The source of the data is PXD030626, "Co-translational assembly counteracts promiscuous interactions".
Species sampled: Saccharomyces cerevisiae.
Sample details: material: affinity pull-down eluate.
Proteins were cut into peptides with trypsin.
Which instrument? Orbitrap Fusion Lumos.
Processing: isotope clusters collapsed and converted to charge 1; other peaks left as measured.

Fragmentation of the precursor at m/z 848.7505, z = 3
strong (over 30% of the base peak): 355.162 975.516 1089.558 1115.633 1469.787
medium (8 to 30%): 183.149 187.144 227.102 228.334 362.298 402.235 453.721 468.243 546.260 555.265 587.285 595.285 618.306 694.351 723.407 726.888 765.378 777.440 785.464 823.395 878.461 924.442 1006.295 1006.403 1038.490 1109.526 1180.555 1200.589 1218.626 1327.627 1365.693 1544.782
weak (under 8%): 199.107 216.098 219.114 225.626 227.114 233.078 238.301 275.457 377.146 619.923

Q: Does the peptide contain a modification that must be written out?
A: No, there is none to report.

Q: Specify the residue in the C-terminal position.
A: Lysine, i.e. K.

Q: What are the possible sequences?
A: TIQHDVETNAAFQNPLFNDELK
Probability correct: 99%

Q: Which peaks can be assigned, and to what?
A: a2+ at 187.144 | internal TN at 216.098 | internal AF at 219.114 | internal FND at 377.146 | b8-H2O++ at 453.721 | b10-H2O++ at 546.260 | b10++ at 555.265 | internal PLFND at 587.285 | b5+ at 595.285 | y5+ at 618.306 | b6+ at 694.351 | y6+ at 765.378 | b7+ at 823.395 | y7+ at 878.461 | b8+ at 924.442 | y8+ at 975.516 | b9+ at 1038.490 | y9+ at 1089.558 | b10+ at 1109.526 | b11+ at 1180.555 | y10-NH3+ at 1200.589 | b12+ at 1327.627

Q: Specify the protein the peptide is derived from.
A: General negative regulator of transcription subunit 5 (NOT5, Q12514), residues 339 to 360.

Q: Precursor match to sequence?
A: Calculated m/z: 848.7504; error: +0.2 ppm.

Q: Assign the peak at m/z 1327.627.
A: The peak at m/z 1327.627 is the ion b12+, which here means the first 12 residues (TIQHDVETNAAF), charge 1+.

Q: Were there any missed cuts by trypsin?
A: No.